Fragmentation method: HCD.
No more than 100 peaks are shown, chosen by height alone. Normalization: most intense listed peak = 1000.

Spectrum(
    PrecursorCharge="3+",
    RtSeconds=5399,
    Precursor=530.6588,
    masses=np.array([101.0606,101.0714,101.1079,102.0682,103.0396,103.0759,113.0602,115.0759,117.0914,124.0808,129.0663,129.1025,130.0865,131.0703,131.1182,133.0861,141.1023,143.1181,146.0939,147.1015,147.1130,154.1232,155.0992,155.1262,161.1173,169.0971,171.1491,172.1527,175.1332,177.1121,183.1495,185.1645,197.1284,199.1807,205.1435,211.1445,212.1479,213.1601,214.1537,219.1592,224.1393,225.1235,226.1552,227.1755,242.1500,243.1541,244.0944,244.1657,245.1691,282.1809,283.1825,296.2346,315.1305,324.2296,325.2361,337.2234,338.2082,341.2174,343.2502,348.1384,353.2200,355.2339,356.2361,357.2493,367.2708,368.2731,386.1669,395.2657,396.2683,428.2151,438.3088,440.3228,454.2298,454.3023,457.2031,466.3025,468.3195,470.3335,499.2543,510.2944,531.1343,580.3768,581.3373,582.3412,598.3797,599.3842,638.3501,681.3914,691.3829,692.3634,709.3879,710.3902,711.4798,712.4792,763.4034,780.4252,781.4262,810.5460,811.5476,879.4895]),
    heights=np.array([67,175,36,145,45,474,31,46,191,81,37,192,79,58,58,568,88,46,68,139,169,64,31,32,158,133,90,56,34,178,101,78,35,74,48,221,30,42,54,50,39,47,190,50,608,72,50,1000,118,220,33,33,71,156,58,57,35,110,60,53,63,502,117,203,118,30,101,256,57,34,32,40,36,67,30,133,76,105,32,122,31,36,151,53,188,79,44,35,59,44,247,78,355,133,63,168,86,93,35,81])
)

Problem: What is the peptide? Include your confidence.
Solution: APLIADQAVLQLLPK (99%)

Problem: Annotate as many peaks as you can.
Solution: 147.1130 is y1; 244.1657 is y2; 357.2493 is y3; 470.3335 is y4; 711.4798 is y6; 810.5460 is y7; 169.0971 is b2; 282.1809 is b3; 395.2657 is b4; 466.3025 is b5; 709.3879 is b7; 780.4252 is b8; 879.4895 is b9; 129.1025 is y1-18; 130.0865 is y1-17; 226.1552 is y2-18; 691.3829 is b7-18; 692.3634 is b7-17; 763.4034 is b8-17; 141.1023 is a2; 367.2708 is a4; 438.3088 is a5; 681.3914 is a7; 315.1305 is internal ADQ; 324.2296 is internal PLI; 341.2174 is internal VLQ; 355.2339 is internal LQL; 386.1669 is internal ADQA; 428.2151 is internal IADQ; 454.3023 is internal VLQL; 468.3195 is internal LQLL; 510.2944 is internal PLIAD; 638.3501 is internal PLIADQ; 101.0714 is Imm-Q; 101.1079 is Imm-K; 245.1691 is y2 isotope; 283.1825 is b3 isotope; 325.2361 is internal PLI isotope; 356.2361 is internal LQL isotope; 368.2731 is a4 isotope; 396.2683 is b4 isotope; 710.3902 is b7 isotope; 712.4792 is y6 isotope; 781.4262 is b8 isotope; 811.5476 is y7 isotope

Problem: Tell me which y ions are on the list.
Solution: y1, y2, y3, y4, y6 and y7.